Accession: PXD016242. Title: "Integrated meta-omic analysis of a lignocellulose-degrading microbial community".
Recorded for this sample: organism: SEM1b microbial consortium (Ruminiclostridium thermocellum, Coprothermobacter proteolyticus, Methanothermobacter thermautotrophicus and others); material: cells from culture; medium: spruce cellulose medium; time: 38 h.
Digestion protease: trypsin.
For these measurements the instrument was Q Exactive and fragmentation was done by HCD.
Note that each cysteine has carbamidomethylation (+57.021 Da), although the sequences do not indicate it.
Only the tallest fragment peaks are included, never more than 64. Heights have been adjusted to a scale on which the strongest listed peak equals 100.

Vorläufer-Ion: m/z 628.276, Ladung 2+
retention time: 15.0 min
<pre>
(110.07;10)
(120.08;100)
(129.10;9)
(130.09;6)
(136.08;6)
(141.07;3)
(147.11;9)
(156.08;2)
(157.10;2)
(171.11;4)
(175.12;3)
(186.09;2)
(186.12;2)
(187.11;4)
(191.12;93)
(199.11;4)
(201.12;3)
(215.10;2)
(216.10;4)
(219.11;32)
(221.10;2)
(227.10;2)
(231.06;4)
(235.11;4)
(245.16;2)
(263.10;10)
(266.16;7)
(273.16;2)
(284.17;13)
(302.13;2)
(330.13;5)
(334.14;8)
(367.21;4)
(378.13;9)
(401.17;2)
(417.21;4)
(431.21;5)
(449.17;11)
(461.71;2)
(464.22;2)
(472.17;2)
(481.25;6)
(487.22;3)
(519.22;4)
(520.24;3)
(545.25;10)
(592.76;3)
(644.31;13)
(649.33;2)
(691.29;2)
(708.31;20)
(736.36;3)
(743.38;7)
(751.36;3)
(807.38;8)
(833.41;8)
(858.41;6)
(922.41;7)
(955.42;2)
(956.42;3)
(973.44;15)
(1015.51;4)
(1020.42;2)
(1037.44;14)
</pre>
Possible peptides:
1) AFDDVYNM(ox)HK, probability 0.99
Modified residues: oxidation on M8; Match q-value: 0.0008; Protein: Glutamate dehydrogenase (gluD, F4LUC0); Protein's organism: Tepidanaerobacter acetatoxydans; Peptide ends: one end was not made by the enzyme
Peak annotations: [(110.07, "Imm-H"), (120.08, "Imm-F"), (129.10, "y1-H2O"), (130.09, "y1-NH3"), (136.08, "Imm-Y"), (147.11, "y1"), (187.11, "internal-DV-CO"), (191.12, "a2"), (215.10, "internal-DV"), (219.11, "b2"), (231.06, "internal-DD"), (235.11, "internal-FD-CO"), (263.10, "internal-FD"), (266.16, "y2-H2O"), (284.17, "y2"), (330.13, "internal-DDV"), (334.14, "b3"), (367.21, "y3-CH4SO"), (378.13, "internal-FDD"), (431.21, "y3"), (449.17, "b4"), (461.71, "y7^2"), (481.25, "y4-CH4SO"), (487.22, "y8-CH4SO^2"), (519.22, "y8^2"), (545.25, "y4"), (592.76, "y9^2"), (644.31, "y5-CH4SO"), (691.29, "y5-NH3"), (708.31, "y5"), (743.38, "y6-CH4SO"), (807.38, "y6"), (858.41, "y7-CH4SO"), (922.41, "y7"), (973.44, "y8-CH4SO"), (1020.42, "y8-NH3"), (1037.44, "y8")]